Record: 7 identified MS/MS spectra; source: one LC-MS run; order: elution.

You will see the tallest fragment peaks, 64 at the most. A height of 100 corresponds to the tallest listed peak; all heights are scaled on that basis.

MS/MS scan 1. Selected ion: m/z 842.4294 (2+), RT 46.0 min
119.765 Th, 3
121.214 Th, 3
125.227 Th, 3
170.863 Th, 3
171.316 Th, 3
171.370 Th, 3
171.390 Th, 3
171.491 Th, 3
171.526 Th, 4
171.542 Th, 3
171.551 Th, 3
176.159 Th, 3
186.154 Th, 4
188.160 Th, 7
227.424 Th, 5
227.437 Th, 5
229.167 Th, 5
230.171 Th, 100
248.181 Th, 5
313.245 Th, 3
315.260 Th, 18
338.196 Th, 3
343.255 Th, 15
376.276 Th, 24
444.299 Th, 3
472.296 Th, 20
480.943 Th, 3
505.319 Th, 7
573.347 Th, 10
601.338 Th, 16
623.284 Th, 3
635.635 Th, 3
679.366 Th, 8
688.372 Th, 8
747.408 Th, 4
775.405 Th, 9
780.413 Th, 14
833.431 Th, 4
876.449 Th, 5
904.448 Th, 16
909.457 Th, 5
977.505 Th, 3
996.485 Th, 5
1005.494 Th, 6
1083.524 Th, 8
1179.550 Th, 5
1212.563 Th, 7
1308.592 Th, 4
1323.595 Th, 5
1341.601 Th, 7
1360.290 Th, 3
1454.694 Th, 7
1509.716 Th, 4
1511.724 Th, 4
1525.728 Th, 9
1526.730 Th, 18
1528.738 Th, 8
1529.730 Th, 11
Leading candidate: [+229.1629]-IEESSETC[+71.0371]EK[+229.1629] - 0.90
Identified fragments: 230.17 (whole tag); 315.26 (a(1)); 343.26 (b(1)); 376.28 (y(1)); 444.30 (a(2)); 472.30 (b(2)); 505.32 (y(2)); 573.35 (a(3)); 601.34 (b(3)); 679.37 (y(3)); 688.37 (b(4)); 747.41 (a(5)); 775.41 (b(5)); 780.41 (y(4)); 833.43 (precursor-H2O^2); 876.45 (a(6)); 904.45 (b(6)); 909.46 (y(5)); 977.51 (a(7)); 996.49 (y(6)); 1005.49 (b(7)); 1083.52 (y(7)); 1179.55 (b(8)); 1212.56 (y(8)); 1308.59 (b(9)); 1323.60 (y(9)-H2O); 1341.60 (y(9))

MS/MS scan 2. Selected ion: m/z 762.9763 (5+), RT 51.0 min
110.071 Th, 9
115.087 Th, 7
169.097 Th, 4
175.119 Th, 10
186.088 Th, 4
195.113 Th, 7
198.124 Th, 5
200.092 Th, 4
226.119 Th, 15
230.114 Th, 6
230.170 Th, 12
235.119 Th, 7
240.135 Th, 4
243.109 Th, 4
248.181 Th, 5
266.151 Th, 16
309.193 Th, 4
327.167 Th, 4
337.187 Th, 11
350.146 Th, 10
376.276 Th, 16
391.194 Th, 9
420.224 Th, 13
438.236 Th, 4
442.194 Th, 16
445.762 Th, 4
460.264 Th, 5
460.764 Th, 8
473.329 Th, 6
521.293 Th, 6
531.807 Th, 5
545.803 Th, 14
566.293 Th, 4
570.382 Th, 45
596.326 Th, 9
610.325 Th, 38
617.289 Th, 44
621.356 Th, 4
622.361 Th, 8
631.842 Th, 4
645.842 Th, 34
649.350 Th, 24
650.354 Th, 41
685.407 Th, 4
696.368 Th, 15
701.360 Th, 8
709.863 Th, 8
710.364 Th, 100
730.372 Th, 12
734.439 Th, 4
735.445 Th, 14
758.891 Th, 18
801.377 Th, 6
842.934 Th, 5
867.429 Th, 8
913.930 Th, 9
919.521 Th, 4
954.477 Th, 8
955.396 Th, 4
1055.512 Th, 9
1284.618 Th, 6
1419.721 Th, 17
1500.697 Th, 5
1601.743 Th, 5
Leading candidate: [+229.1629]-K[+229.1629]C[+71.0371]EAEEAEPPAATQPQTSETQTSHLPESER - 0.90
Identified fragments: 110.07 (imm(H)); 169.10 (int(PA)); 175.12 (y(1)); 195.11 (int(PP)); 198.12 (int(QP-CO)); 226.12 (int(QP)); 230.11 (int(TQ)); 230.17 (whole tag); 240.14 (int(PAA)); 266.15 (int(PPA)); 327.17 (int(TQP)); 337.19 (int(PPAA)); 391.19 (y(3)); 438.24 (int(PPAAT)); 445.76 (b(3)^2); 545.80 (b(5)^2); 566.29 (int(PPAATQ)); 610.33 (b(6)^2); 617.29 (y(5)); 645.84 (b(7)^2); 701.36 (b(8)-H2O^2); 710.36 (b(8)^2); 730.37 (y(6)); 758.89 (b(9)^2); 801.38 (y(14)^2); 842.93 (b(11)^2); 867.43 (y(7)); 913.93 (y(16)^2); 1055.51 (y(9)); 1284.62 (y(11)); 1419.72 (b(8)); 1500.70 (y(13)); 1601.74 (y(14))

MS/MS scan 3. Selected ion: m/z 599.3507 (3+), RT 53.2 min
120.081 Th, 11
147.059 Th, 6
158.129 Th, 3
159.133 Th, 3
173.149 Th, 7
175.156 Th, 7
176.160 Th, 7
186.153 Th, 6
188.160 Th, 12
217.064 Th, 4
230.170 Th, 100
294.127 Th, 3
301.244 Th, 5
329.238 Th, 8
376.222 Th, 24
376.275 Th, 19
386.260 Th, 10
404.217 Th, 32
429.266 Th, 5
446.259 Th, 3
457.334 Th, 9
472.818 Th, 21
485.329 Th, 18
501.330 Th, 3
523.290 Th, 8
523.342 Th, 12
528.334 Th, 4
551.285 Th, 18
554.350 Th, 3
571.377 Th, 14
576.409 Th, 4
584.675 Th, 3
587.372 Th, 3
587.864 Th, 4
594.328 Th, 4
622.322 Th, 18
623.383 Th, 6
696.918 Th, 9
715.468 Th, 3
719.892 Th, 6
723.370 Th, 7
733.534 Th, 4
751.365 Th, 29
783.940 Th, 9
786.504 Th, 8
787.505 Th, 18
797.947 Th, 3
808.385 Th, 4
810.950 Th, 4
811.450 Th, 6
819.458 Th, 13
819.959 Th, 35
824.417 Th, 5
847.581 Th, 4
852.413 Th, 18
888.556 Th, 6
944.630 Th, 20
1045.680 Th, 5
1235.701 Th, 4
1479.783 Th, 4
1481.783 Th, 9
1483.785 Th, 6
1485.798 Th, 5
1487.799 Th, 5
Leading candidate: [+229.1629]-C[+71.0371]FAETPNK[+229.1629]K[+229.1629] - 0.90
Identified fragments: 120.08 (imm(F)); 230.17 (whole tag); 376.22 (a(1)); 376.28 (y(1)); 404.22 (b(1)); 472.82 (y(4)^2); 523.29 (a(2)); 523.34 (y(5)^2); 551.29 (b(2)); 587.86 (y(6)^2); 594.33 (a(3)); 622.32 (b(3)); 623.38 (y(7)^2); 696.92 (y(8)^2); 723.37 (a(4)); 733.53 (y(2)); 751.37 (b(4)); 824.42 (a(5)); 847.58 (y(3)); 852.41 (b(5)); 944.63 (y(4)); 1045.68 (y(5))

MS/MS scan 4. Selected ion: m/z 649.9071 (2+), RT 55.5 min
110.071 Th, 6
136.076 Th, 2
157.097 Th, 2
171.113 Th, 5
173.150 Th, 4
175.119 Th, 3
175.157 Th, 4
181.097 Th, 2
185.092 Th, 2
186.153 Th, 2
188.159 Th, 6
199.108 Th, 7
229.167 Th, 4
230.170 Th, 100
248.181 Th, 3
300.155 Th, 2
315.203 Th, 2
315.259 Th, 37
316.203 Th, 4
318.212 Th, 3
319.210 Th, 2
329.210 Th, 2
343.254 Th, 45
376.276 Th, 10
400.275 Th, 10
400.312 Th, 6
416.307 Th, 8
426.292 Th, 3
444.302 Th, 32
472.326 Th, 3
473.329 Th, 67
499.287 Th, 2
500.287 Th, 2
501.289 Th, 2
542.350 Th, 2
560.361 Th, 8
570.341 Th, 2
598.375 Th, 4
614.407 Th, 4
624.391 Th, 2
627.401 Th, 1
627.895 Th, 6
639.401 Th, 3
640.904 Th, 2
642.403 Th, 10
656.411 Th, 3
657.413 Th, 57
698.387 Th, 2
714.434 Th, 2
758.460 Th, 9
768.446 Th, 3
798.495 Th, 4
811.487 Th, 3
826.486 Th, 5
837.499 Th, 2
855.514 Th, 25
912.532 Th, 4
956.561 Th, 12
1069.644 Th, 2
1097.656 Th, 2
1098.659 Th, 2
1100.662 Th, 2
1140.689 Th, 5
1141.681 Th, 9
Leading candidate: [+229.1629]-ITPTPSPK[+229.1629] - 0.99
Modified residues: a TMT 6/10/11-plex tag on the N-terminus and a TMT 6/10/11-plex tag on K8 | Elemental formula: C54[13C]8H105N11[15N]2O16 | Cleavages seen: 7 of 7 | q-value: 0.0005
Identified fragments: 157.10 (int(PS-CO)); 171.11 (int(TP-CO)); 181.10 (int(TP-H2O)); 185.09 (int(PS)); 199.11 (int(TP)); 230.17 (whole tag); 300.16 (int(TPT)); 315.26 (a(1)); 329.21 (y(4)^2); 343.25 (b(1)); 376.28 (y(1)); 416.31 (a(2)); 426.29 (b(2)-H2O); 444.30 (b(2)); 473.33 (y(2)); 542.35 (y(3)-H2O); 560.36 (y(3)); 614.41 (a(4)); 624.39 (b(4)-H2O); 639.40 (y(4)-H2O); 640.90 (precursor-H2O^2); 642.40 (b(4)); 657.41 (y(4)); 758.46 (y(5)); 798.50 (a(6)); 826.49 (b(6)); 837.50 (y(6)-H2O); 855.51 (y(6)); 956.56 (y(7))

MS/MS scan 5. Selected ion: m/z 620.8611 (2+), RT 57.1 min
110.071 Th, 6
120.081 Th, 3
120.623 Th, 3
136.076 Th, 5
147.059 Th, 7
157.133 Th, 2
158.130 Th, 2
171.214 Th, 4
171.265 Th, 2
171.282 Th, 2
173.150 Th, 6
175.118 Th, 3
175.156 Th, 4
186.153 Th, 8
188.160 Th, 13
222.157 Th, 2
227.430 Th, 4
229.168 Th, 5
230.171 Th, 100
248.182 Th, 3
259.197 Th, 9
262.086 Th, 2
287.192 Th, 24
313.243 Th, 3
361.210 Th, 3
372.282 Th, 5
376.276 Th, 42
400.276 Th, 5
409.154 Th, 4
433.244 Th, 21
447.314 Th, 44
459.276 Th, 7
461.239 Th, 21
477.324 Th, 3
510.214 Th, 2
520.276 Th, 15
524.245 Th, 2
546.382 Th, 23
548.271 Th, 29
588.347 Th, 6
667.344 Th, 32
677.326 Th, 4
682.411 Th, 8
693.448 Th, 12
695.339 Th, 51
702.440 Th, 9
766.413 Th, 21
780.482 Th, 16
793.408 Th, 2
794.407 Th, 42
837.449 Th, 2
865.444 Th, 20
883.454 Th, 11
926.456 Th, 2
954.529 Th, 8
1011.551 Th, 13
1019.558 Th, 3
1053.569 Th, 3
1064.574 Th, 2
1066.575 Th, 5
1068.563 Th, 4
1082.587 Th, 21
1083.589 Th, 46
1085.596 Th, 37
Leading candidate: [+229.1629]-GC[+71.0371]SFVAK[+229.1629] - 0.90
Identified fragments: 120.08 (imm(F)); 230.17 (whole tag); 259.20 (a(1)); 262.09 (int(C[+71.0371]S)); 287.19 (b(1)); 376.28 (y(1)); 409.15 (int(C[+71.0371]SF)); 433.24 (a(2)); 447.31 (y(2)); 461.24 (b(2)); 520.28 (a(3)); 546.38 (y(3)); 548.27 (b(3)); 667.34 (a(4)); 677.33 (b(4)-H2O); 693.45 (y(4)); 695.34 (b(4)); 766.41 (a(5)); 780.48 (y(5)); 794.41 (b(5)); 837.45 (a(6)); 865.44 (b(6)); 954.53 (y(6))

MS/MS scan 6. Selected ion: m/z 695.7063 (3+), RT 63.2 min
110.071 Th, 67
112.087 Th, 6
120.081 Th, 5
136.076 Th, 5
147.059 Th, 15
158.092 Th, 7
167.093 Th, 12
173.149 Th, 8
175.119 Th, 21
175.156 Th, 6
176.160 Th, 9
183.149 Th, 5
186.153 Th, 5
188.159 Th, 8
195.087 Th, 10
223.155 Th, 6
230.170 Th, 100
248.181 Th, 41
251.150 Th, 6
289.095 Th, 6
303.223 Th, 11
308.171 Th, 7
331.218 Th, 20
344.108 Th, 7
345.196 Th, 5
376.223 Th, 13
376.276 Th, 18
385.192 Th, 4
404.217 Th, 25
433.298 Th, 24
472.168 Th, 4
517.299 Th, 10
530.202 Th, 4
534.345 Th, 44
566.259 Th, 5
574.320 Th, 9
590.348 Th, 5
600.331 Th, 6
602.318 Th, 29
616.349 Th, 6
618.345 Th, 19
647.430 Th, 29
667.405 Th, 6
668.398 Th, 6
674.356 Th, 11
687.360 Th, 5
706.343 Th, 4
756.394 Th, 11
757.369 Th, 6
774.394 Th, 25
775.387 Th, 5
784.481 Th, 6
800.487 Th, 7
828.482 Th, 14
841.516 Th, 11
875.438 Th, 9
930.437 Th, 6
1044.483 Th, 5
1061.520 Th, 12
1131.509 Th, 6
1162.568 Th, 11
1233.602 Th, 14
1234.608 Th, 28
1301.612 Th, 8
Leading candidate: [+229.1629]-C[+71.0371]PTPGC[+71.0371]NSLGHLTGK[+229.1629] - 0.90
Identified fragments: 110.07 (imm(H)); 230.17 (whole tag); 308.17 (int(LGH)); 376.22 (a(1)); 376.28 (y(1)); 404.22 (b(1)); 433.30 (y(2)); 530.20 (int(PGC[+71.0371]NS)); 534.35 (y(3)); 574.32 (a(3)); 602.32 (b(3)); 647.43 (y(4)); 756.39 (b(5)); 784.48 (y(5)); 841.52 (y(6)); 930.44 (b(6)); 1044.48 (b(7)); 1131.51 (b(8)); 1301.61 (b(10))

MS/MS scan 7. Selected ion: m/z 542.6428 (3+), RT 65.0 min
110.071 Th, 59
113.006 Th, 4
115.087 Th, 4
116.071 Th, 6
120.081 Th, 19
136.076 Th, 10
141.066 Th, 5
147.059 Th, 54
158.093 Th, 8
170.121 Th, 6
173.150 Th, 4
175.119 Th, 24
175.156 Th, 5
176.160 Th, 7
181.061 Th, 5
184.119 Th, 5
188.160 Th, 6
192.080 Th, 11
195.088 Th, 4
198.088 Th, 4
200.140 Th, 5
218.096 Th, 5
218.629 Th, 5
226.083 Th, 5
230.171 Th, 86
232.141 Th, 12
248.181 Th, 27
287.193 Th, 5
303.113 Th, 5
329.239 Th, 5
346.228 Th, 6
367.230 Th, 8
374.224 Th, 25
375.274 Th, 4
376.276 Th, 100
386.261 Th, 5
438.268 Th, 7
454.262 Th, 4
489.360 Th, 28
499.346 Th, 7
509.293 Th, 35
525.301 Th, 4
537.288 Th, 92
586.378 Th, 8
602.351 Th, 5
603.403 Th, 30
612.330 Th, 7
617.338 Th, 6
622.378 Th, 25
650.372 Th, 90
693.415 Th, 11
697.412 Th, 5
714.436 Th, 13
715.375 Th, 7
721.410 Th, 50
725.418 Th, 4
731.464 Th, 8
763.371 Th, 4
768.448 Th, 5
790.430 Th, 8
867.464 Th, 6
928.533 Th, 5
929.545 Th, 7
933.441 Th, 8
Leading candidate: [+229.1629]-GSYLAC[+71.0371]QNIK[+229.1629] - 0.90
Identified fragments: 136.08 (imm(Y)); 230.17 (whole tag); 287.19 (b(1)); 303.11 (int(C[+71.0371]Q)); 346.23 (a(2)); 374.22 (b(2)); 376.28 (y(1)); 489.36 (y(2)); 509.29 (a(3)); 537.29 (b(3)); 586.38 (y(3)-NH3); 603.40 (y(3)); 622.38 (a(4)); 650.37 (b(4)); 693.42 (a(5)); 714.44 (y(4)-NH3); 721.41 (b(5)); 731.46 (y(4))

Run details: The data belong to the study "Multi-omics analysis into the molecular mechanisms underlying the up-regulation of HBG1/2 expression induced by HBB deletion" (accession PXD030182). The biological material was derived from Homo sapiens. The study asks how homozygous knockout of HBB in the human erythroid progenitor cell line HUDEP2 leads to up-regulation of HBG1/2 (fetal globin). Wild-type and HBB-knockout cells (three biological replicates each) were compared by ATAC-seq, RNA-seq, TMT-labelled proteomics and TiO2-enriched phosphoproteomics. The sample: strain: HUDEP2; material: cells; mixed conditions: wild type and HBB knockout. Protease used: trypsin. Fragmentation: HCD; instrument: LTQ Orbitrap.